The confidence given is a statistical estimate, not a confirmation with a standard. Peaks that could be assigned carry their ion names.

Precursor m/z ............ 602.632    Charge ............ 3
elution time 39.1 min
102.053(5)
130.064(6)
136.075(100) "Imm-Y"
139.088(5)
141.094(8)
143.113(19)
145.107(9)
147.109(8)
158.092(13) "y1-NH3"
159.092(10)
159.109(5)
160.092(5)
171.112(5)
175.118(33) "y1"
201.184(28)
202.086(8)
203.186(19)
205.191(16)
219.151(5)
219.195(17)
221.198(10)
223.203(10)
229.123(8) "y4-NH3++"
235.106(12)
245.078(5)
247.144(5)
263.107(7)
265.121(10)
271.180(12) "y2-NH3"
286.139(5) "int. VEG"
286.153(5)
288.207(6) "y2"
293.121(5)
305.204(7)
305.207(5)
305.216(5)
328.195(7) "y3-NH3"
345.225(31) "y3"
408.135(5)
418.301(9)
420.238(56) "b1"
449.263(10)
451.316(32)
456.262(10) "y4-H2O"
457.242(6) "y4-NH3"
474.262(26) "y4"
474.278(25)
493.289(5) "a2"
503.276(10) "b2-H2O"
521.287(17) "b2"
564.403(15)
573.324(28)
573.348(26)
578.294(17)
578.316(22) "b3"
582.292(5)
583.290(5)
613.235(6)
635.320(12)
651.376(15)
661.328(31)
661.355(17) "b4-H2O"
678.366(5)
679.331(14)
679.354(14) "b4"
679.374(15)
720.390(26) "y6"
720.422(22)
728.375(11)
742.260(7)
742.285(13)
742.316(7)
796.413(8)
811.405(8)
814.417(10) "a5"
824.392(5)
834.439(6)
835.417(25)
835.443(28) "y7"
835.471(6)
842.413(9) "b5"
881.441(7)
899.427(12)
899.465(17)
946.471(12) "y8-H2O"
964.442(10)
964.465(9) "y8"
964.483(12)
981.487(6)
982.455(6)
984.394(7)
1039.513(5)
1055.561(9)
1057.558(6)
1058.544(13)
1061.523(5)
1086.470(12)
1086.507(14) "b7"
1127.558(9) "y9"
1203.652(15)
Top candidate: [+304.2054]-DTGTYEDFVEGLR [confident]
Molecular formula: C72[13C]7H120N19[15N]O28 | Backbone bonds with an ion: 11 of 12 | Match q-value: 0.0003 | From protein: Myosin light chain 3 (MYL3, A0ABI8AJM9) | Location: 136-148 | Organism: Felis catus | Observed mass: 1804.874 Da | Residues whose order the peaks leave open: F8-V9

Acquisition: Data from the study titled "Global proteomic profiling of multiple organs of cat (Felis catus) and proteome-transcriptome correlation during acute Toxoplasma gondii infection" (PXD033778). Sample source (organism): Felis catus. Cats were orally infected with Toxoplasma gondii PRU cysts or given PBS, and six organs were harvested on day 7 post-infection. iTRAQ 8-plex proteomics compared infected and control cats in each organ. Sample details: time: 7 days post-infection. The digesting enzyme was trypsin. The instrument in this experiment was TripleTOF 5600.